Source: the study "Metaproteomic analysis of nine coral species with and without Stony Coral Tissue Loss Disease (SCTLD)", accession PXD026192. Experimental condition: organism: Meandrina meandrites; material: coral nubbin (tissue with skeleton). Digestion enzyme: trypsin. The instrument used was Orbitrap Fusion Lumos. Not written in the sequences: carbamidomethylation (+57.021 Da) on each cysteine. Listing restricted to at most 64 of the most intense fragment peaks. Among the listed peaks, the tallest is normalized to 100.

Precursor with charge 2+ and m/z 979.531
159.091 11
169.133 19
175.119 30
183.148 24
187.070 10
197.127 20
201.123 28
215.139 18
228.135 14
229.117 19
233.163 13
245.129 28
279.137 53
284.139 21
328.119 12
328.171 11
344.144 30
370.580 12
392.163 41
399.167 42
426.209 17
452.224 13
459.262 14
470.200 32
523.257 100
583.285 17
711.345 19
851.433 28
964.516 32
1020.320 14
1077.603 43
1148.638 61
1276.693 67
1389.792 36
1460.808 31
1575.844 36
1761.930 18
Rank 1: VPWDALQALLSQAIYGGR, very strong, 98%
Modifications: none; Molecular formula: C90H140N24O25; Monoisotopic mass: 1957.0421 Da; Intensity explained: 59%; Backbone bonds with an ion: 11 of 17; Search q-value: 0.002; Order taken from the database: V1-P2, S11-I14, Y15-G17
Annotated peaks: 1276.693 [y12] | 1148.638 [y11] | 1077.603 [y10] | 399.167 [int. PWD] | 1389.792 [y13] | 1575.844 [y15] | 470.200 [int. PWDA] | 964.516 [y9] | 1460.808 [y14] | 175.119 [y1] | 851.433 [y8] | 201.123 [int. LS] | 284.139 [int. PW] | 197.127 [b2] | 169.133 [a2] | 711.345 [int. PWDALQ] | 1761.930 [y16] | 583.285 [int. PWDAL] | 452.224 [y4] | 159.091 [immonium W] | 187.070 [int. DA]